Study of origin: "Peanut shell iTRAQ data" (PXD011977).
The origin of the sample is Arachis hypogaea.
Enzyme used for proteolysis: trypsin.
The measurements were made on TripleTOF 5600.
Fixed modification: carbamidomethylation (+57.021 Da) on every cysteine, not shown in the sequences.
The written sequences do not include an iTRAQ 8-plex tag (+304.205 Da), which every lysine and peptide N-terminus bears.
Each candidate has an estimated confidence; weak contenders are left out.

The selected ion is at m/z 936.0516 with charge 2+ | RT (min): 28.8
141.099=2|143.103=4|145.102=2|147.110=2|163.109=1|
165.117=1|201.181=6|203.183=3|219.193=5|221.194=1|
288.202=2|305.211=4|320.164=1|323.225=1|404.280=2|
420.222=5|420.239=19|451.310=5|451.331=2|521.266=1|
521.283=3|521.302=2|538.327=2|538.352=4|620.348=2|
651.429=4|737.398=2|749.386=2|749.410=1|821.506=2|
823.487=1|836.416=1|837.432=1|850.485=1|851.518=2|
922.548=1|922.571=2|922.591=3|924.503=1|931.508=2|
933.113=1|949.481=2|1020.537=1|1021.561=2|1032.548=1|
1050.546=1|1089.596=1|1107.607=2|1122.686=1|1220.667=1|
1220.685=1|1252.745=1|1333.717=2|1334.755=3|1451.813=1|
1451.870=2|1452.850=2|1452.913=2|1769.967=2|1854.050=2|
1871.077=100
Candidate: N[Deamidated]TVESITGIISK
Est. probability: 99%
Mods: deamidation on N1 | Explained intensity: 64% | Observed mass: 1870.089 Da | Residues whose order the peaks leave open: G8-I9
Annotation: 451.310 [y1], 538.352 [y2], 651.429 [y3], 922.591 [y6], 1122.686 [y8], 1451.870 [y11], 420.239 [b1], 521.283 [b2], 620.348 [b3], 749.410 [b4], 836.416 [b5], 1050.546 [b7], 1220.667 [b9], 1333.717 [b10], 931.508 [b6-18], 1032.548 [b7-18], 1871.077 [parent], 305.211 [tag ion]